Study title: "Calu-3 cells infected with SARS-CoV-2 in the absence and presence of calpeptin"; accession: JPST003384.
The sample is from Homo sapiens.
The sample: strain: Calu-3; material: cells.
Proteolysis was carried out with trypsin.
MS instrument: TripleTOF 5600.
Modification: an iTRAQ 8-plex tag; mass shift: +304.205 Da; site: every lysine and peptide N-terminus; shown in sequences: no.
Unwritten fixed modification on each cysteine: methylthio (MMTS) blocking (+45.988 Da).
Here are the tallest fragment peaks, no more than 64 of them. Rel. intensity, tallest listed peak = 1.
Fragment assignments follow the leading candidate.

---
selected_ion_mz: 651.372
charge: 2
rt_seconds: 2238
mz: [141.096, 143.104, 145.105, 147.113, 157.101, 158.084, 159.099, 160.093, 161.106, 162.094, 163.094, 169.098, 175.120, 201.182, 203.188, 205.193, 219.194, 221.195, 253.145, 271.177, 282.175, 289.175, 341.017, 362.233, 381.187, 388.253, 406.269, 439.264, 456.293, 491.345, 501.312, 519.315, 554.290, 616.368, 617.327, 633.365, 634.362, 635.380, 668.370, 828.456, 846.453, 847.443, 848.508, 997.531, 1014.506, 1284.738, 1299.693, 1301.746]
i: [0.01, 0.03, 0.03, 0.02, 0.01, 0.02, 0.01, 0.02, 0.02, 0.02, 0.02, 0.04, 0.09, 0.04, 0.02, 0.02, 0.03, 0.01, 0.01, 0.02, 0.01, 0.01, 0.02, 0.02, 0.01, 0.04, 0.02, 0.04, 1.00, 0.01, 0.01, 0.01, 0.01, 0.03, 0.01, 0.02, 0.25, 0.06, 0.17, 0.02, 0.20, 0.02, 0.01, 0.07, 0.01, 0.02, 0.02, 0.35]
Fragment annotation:
mz,ion
169.098,internal-PA
175.120,y1
271.177,y2-NH3
439.264,y4-NH3
456.293,y4
491.345,a2
554.290,y5-NH3
616.368,b3-H2O
634.362,b3
668.370,y6
828.456,b5-H2O
846.453,b5
Call: TLDPDPAIR, highly likely
Share of listed intensity explained: 63% | Protein match: Exportin-2 (CSE1L, P55060) | Protein positions: 18-26 | Taxon: Homo sapiens